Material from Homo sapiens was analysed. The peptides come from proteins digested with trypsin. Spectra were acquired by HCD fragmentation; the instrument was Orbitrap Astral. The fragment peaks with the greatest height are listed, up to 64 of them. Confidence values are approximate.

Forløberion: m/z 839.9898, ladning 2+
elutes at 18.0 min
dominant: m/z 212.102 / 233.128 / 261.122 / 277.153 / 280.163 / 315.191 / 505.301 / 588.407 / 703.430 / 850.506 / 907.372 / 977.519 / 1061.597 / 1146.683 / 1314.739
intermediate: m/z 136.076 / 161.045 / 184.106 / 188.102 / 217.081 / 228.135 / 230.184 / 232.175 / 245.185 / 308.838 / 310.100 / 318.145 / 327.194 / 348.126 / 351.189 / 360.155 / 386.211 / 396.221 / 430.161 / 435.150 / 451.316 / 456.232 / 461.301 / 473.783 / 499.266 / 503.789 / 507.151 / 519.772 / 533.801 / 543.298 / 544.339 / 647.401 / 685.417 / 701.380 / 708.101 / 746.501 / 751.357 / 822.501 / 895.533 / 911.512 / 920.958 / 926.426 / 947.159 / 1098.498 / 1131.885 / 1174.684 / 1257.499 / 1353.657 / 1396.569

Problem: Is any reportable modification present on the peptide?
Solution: Modified: yes (a TMTpro tag on the N-terminus).

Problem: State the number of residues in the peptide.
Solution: Residues: 12.

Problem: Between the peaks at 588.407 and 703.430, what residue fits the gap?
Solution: The gap amounts to 115.023; the matching residue is aspartate (D) at residue mass 115.027.

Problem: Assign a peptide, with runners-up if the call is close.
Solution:
- (+304.21)-LGLDFPNLPYLI - 0.99

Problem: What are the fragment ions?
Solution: 136.076 Y immonium, 245.185 y2, 360.155 int. DFP, 505.301 y4, 588.407 b3, 685.417 b4-H2O, 703.430 b4, 822.501 a5, 850.506 b5, 1061.597 b7, 1146.683 a8, 1174.684 b8

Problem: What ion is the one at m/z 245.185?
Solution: m/z 245.185 is labelled y2, which refers to the last 2 residues (LI), charge 1+.

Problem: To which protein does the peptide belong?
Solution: Glutathione S-transferase Mu 4 (GSTM4, Q03013), residues 53 to 64 (not unique: other genes encoding it, 3).

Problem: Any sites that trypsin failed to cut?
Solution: No missed sites.

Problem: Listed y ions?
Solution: y2 and y4.